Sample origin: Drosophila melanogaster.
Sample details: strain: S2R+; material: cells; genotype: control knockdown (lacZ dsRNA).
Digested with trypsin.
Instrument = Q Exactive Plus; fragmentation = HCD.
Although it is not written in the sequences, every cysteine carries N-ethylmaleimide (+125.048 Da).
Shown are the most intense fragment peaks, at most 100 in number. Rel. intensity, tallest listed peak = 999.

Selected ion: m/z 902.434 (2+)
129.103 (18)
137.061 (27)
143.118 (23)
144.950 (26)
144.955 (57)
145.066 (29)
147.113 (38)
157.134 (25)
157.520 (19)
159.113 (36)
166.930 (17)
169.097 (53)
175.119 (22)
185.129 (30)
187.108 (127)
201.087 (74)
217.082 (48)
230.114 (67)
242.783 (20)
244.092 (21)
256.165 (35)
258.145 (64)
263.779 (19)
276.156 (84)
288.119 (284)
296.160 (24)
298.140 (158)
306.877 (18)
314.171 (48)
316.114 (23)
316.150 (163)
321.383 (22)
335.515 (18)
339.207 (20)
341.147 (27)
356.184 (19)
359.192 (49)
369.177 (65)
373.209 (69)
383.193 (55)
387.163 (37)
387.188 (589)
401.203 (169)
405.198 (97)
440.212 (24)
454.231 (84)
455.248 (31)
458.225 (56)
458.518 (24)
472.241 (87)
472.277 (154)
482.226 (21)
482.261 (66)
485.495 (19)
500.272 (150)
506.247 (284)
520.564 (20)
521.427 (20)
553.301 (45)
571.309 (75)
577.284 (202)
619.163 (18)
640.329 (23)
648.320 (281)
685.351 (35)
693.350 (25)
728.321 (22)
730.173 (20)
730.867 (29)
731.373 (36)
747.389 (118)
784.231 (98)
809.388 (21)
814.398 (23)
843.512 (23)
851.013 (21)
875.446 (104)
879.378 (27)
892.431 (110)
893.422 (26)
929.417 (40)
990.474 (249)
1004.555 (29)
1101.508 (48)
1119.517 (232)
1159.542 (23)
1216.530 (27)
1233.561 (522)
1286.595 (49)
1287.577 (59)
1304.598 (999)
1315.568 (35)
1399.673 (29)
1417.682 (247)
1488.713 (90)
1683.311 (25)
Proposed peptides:
- VSEAIANEDQVAATEEK: 99%
Modified residues: none
Chemical formula: C74H122N20O32
Matched intensity: 80%
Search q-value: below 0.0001
Neutral mass: 1802.853 Da
Order taken from the database: V1-S2
Assigned peaks: 1304.60 is y12, 387.19 is b4, 1233.56 is y11, 506.25 is y4, 288.12 is int SEA, 648.32 is y6, 990.47 is y9, 1417.68 is y13, 1119.52 is y10, 577.28 is y5, 401.20 is int SEAI, 316.15 is b3, 298.14 is b3-H2O, 472.28 is a5, 500.27 is b5, 187.11 is b2, 747.39 is y7, 875.45 is y8, 405.20 is y3, 1488.71 is y14, 276.16 is y2, 571.31 is b6, 201.09 is int EA, 482.26 is b5-H2O, 369.18 is b4-H2O, 258.15 is y2-H2O, 1287.58 is y12-NH3, 169.10 is b2-H2O, 1286.60 is y12-H2O, 359.19 is a4, 217.08 is int SE, 314.17 is int EAI, 1101.51 is y10-H2O, 553.30 is b6-H2O, 929.42 is b9, 147.11 is y1, 159.11 is a2, 256.17 is int AIA, 685.35 is b7, 185.13 is int AI, 1399.67 is b14, 1216.53 is y11-NH3, 893.42 is precursor-H2O(2+), 157.13 is int AI-CO, 296.16 is int EAI-H2O, 814.40 is b8, 244.09 is int NE, 809.39 is y15(2+), 129.10 is y1-H2O